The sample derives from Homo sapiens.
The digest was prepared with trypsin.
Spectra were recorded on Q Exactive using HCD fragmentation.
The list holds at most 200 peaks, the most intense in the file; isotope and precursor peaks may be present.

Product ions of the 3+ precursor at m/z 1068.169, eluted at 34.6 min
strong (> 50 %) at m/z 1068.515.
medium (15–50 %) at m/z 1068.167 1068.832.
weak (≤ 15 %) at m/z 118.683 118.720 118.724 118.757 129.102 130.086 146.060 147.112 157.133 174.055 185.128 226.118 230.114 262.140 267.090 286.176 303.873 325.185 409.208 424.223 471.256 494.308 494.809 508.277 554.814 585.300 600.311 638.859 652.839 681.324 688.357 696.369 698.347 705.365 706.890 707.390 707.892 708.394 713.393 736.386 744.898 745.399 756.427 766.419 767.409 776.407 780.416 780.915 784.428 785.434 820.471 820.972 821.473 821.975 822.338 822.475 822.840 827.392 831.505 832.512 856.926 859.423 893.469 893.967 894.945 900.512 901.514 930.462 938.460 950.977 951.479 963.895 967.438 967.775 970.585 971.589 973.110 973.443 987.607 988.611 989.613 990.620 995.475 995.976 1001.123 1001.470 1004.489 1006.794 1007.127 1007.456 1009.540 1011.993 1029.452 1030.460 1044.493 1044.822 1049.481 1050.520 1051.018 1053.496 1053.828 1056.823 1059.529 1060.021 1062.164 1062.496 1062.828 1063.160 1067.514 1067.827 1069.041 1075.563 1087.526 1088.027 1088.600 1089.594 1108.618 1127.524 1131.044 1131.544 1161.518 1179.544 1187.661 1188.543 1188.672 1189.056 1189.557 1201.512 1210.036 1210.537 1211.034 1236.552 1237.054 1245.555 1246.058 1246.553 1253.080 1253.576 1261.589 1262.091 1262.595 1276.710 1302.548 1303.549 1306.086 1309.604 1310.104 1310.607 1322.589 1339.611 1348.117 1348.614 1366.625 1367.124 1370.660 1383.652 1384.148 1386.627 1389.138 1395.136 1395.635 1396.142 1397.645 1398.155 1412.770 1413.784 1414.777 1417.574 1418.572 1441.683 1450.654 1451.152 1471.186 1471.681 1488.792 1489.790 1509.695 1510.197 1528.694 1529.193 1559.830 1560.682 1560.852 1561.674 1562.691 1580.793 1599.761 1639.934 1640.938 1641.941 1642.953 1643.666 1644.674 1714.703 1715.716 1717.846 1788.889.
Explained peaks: 147.112 is y1 +K, 262.140 is y2 +D, 409.208 is y3 +F, 508.277 is y4 +V, 698.347 is y5 +W[Trp->Kynurenin], 827.392 is y6 +E, 1029.452 is y8 +SD, 1302.548 is y11 +TGD, 1417.574 is y12 +D, 1643.666 is y14 +PE, 822.338 is y14^2+, 1714.703 is y15 +A, 963.895 is y17^2+ +PD, 1161.518 is y21^2+, 1210.036 is y22^2+ +P, 1245.555 is y23^2+ +A, 1309.604 is y24^2+ +K, 1366.625 is y25^2+ +N, 1395.136 is y26^2+ +G, 973.110 is y27^3+ +Q, 1509.695 is y28^2+ +T, 1006.794 is y28^3+, 1044.493 is y29^3+ +I, 185.128 is b2 +AI, 286.176 is b3 +T, 471.256 is b5 +QG, 585.300 is b6 +N, 713.393 is b7 +K, 784.428 is b8 +A, 1108.618 is b11 +PAR, 554.814 is b11^2+, 1276.710 is b13 +PA, 638.859 is b13^2+, 1488.792 is b15 +PD, 744.898 is b15^2+, 1559.830 is b16 +A, 780.416 is b16^2+, 893.469 is b18^2+ +PE, 950.977 is b19^2+ +D, 1087.526 is b22^2+ +TGD, 1131.044 is b23^2+ +S, 1253.080 is b25^2+ +DE, 1348.117 is b26^2+ +W[Trp->Kynurenin], 1397.645 is b27^2+ +V, 1471.186 is b28^2+ +F, 1528.694 is b29^2+ +D, 129.102 is y1-H2O, 130.086 is y1-NH3, 681.324 is y5-NH3, 1236.552 is y23-H2O^2+, 1386.627 is y26-NH3^2+, 1450.654 is y27-NH3^2+, 696.369 is b7-NH3, 766.419 is b8-H2O, 767.409 is b8-NH3, 1187.661 is b12-H2O, 736.386 is b15-NH3^2+, 1179.544 is b24-H2O^2+, 1339.611 is b26-NH3^2+, 1389.138 is b27-NH3^2+, 157.133 is a2, 1062.164 is precursor-H2O^3+, 1062.496 is precursor-NH3^3+, 1068.167 is precursor^3+, 230.114 is int(TQ), 745.399 is b15^2+ 13C, 780.915 is b16^2+ 13C, 785.434 is b8 13C, 822.840 is y14^2+ 13C, 893.967 is b18^2+ 13C, 951.479 is b19^2+ 13C, 973.443 is y27^3+ 13C, 1007.127 is y28^3+ 13C, 1007.456 is y28^3+ 13C2, 1030.460 is y8 13C, 1044.822 is y29^3+ 13C, 1062.828 is precursor-NH3^3+ 13C, 1063.160 is precursor-NH3^3+ 13C2, 1088.027 is b22^2+ 13C, 1131.544 is b23^2+ 13C, 1188.672 is b12-H2O 13C, 1210.537 is y22^2+ 13C, 1211.034 is y22^2+ 13C2, 1237.054 is y23-H2O^2+ 13C, 1246.058 is y23^2+ 13C, 1246.553 is y23^2+ 13C2, 1253.576 is b25^2+ 13C, 1303.549 is y11 13C, 1310.104 is y24^2+ 13C, 1310.607 is y24^2+ 13C2, 1348.614 is b26^2+ 13C, 1367.124 is y25^2+ 13C, 1395.635 is y26^2+ 13C, 1396.142 is y26^2+ 13C2, 1398.155 is b27^2+ 13C, 1418.572 is y12 13C, 1451.152 is y27-NH3^2+ 13C, 1471.681 is b28^2+ 13C, 1489.790 is b15 13C, 1510.197 is y28^2+ 13C, 1529.193 is b29^2+ 13C, 1644.674 is y14 13C, 1715.716 is y15 13C
Proposed peptides:
- AITQGNKAPARPAPDAPEDTGDSDEW[Trp->Kynurenin]VFDK, 90%
Modifications: oxidation to kynurenine on W26; Chemical formula: C137H208N38O51; Calculated mass: 3201.4851 Da; Explained intensity: 46%; Bonds covered: 23 of 29; Source protein: Myosin-binding protein C, cardiac-type (MYBPC3, Q14896); Residues: 686-715; Taxon: Homo sapiens; Precursor neutral mass: 3201.485 Da